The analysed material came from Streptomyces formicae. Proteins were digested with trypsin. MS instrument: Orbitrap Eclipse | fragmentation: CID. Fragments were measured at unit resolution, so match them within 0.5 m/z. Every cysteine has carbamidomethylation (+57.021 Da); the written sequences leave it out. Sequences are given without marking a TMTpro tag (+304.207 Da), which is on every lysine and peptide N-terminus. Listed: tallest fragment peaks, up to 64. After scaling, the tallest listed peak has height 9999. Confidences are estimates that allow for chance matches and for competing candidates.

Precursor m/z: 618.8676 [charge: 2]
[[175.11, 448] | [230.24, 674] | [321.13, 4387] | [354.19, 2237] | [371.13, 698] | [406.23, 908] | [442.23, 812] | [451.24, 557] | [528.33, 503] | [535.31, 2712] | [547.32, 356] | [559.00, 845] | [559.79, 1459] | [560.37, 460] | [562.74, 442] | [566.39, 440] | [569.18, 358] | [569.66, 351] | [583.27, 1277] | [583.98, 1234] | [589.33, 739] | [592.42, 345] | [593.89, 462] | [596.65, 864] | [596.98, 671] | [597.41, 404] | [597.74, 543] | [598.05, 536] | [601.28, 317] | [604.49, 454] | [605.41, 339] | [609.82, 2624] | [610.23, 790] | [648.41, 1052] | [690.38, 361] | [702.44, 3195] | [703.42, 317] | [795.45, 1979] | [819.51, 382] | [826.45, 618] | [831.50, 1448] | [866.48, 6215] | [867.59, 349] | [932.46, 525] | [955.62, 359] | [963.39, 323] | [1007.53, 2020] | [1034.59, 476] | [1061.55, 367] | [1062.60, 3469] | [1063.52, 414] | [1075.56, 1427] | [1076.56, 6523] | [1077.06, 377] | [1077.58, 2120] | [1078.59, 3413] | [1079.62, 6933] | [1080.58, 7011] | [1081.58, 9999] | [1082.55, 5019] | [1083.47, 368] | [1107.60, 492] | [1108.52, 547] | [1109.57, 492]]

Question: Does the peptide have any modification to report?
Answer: Negative.

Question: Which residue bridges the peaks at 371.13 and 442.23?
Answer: A gap of 71.10 fits alanine (A), residue mass 71.04.

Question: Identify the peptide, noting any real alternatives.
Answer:
- TELFAPVR | 99%

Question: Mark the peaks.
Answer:
175.11  y1
354.19  y3-NH3
371.13  y3
406.23  b1
442.23  y4
535.31  b2
589.33  y5
609.82  prec-H2O²⁺
648.41  b3
702.44  y6
703.42  y6 iso1
795.45  b4
831.50  y7
866.48  b5
867.59  b5 iso1
1034.59  a7
1062.60  b7
1063.52  b7 iso1

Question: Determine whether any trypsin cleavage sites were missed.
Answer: Missed sites: 0.

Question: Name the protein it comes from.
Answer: Putative hydrolase (KY5_3400, A0A291QA30), residues 144 to 151.

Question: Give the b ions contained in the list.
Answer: b1, b2, b3, b4, b5 and b7.

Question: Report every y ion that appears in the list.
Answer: y1, y3, y4, y5, y6 and y7.